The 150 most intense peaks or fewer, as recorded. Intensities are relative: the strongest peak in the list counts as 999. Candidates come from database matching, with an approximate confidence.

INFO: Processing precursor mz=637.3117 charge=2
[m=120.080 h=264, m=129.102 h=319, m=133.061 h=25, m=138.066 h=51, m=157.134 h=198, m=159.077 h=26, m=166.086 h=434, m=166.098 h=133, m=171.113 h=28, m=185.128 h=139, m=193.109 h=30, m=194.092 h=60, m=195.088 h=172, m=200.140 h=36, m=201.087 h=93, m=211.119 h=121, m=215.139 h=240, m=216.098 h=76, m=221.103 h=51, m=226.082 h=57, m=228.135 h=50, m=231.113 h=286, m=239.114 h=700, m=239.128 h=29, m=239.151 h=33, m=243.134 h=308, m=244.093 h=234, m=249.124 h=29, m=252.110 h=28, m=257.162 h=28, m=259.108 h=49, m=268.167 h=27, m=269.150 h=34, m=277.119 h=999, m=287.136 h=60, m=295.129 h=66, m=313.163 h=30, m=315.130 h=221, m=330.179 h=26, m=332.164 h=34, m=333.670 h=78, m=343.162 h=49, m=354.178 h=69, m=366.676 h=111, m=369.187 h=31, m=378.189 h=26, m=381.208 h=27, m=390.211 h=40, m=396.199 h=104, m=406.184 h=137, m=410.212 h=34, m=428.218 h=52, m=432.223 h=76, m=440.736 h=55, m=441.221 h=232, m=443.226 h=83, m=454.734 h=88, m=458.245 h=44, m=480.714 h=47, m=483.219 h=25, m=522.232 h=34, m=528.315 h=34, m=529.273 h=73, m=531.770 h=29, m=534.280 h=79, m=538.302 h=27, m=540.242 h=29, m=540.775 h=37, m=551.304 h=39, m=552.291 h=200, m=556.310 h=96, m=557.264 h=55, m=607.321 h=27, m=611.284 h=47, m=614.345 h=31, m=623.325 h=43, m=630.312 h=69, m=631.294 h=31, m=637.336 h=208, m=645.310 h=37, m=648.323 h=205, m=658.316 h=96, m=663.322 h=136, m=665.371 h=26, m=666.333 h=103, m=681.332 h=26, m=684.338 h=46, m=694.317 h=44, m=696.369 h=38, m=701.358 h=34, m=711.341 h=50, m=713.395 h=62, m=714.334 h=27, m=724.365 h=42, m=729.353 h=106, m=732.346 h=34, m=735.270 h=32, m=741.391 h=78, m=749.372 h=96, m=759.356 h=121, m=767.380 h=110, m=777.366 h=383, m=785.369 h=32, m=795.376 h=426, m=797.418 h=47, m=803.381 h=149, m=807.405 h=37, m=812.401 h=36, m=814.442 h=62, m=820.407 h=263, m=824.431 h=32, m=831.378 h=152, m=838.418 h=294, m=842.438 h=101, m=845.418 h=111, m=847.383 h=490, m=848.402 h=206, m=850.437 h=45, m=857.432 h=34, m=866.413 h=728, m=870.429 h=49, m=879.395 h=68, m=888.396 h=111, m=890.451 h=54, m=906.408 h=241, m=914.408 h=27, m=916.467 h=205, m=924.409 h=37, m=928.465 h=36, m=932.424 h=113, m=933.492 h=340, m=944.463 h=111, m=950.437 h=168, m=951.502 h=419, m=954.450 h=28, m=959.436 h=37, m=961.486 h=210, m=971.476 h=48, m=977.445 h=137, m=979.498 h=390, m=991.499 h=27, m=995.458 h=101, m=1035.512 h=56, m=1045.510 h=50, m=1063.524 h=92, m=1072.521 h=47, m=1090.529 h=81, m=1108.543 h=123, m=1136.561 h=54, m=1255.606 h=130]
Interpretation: HTGQKNEALEF
Estimated confidence: 99%
Calculated monoisotopic mass: 1272.6099 Da
Mass error: -0.8 ppm
Explained intensity: 43%
Source protein: TPR_REGION domain-containing protein (ddl-3, Q9XW00)
Residues: 345-355
Species: Caenorhabditis elegans
Observed mass: 1272.609 Da
Order taken from the database: G3-Q4
Ion assignments:
120.080	imm. F
166.086	y1
211.119	a2
221.103	b2-H2O
239.114	b2
277.119	y2-H2O
287.136	internal-TGQ
295.129	y2
315.130	internal-NEA
333.670	b6^2+
406.184	b4-H2O
428.218	internal-NEAL
443.226	internal-KNEA
534.280	b5-H2O
552.291	b5
648.323	b6-H2O
666.333	b6
767.380	a7
777.366	b7-H2O
795.376	b7
838.418	a8
848.402	b8-H2O
850.437	y7
866.413	b8
951.502	a9
961.486	b9-H2O
979.498	b9
1035.512	y9
1090.529	b10-H2O
1108.543	b10
1136.561	y10

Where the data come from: Sample organism: Caenorhabditis elegans. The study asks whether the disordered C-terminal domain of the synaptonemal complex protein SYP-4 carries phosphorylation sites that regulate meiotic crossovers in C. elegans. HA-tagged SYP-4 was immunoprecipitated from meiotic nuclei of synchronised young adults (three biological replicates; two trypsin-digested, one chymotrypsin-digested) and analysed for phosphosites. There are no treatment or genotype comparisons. Sample details: strain: syp-4::ha(ie29); gfp::cosa-1(meIs8); genotype: HA-tagged SYP-4, GFP-tagged COSA-1; material: meiotic nuclei from germline; time: young adult (48 hours after L1); medium: peptone-enriched nematode growth medium with E. coli OP50; treatment: bait: anti-HA antibody (SYP-4::HA); extract: anti-HA immunoprecipitation, in-gel digestion. Proteins were digested with chymotrypsin.